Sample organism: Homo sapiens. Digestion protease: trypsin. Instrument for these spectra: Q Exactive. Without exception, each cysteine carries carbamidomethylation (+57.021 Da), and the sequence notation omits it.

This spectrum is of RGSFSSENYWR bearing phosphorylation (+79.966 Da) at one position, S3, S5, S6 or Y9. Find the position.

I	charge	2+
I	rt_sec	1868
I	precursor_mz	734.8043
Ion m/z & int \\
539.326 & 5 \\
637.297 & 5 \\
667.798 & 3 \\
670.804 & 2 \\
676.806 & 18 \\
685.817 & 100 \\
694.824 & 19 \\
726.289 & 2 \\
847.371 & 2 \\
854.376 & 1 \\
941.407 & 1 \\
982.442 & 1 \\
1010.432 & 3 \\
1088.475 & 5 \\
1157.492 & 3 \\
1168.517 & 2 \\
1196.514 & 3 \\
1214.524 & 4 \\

The evidence from y7 at 941.407 and y8 at 1088.475 fits S3 and not S5. Supporting ion data: y6 at 854.376, y7 at 941.407 and y8 at 1088.475. Fit: S3, not S6. Take y6 at 854.376, y7 at 941.407 and y8 at 1088.475: this evidence fits S3 and not Y9. With the modification at S3, the peptide reads RGS[Phospho]FSSENYWR.

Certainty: confident, 98%
Fragment annotation:
- 685.817: p-H3PO4^2+
- 726.289: p-NH3^2+
- 847.371: b8-H3PO4
- 854.376: y6
- 941.407: y7
- 1010.432: b9-H3PO4
- 1088.475: y8
- 1157.492: y9-H3PO4
- 1196.514: b10-H3PO4
- 1214.524: y10-H3PO4